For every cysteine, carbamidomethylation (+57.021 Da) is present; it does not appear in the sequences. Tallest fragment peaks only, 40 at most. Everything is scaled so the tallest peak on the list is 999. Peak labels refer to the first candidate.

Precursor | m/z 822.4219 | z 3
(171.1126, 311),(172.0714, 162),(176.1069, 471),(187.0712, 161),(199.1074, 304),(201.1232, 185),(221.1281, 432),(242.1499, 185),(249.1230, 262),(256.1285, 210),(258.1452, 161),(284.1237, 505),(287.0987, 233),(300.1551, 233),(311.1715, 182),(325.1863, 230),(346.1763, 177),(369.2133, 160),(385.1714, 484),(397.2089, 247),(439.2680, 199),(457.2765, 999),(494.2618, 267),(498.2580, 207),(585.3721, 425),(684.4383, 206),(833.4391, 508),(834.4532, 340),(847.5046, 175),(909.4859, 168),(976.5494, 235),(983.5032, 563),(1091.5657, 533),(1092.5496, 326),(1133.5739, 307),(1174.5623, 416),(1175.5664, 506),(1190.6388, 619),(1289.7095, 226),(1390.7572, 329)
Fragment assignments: 457.2765 is y5, 585.3721 is y6, 684.4383 is y7, 847.5046 is y8, 976.5494 is y9, 1091.5657 is y10, 1190.6388 is y11, 1289.7095 is y12, 1390.7572 is y13, 909.4859 is y17²⁺, 249.1230 is b2, 201.1232 is y2-NH3, 221.1281 is a2, 287.0987 is internal-NGD, 300.1551 is internal-LGE, 311.1715 is internal-PAAA
Candidates:
- FTNGDLGELQTVVDEYVKPAAAK: very strong
Modified residues: none
Matched intensity: 42%
Taxon: Phaeocystis antarctica
Precursor neutral mass: 2464.244 Da

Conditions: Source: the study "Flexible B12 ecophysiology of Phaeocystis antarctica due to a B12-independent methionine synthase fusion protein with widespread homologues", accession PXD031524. This one is from Phaeocystis antarctica. The study examines how the Antarctic haptophyte Phaeocystis antarctica responds to a matrix of iron and vitamin B12 conditions, testing whether it requires B12. Cultures were analysed by label-free shotgun proteomics with proteogenomics, which detected a B12-independent methionine synthase fusion protein (MetE-fusion). Peptides were produced with trypsin as the protease. Measurements were performed with Q Exactive as the instrument.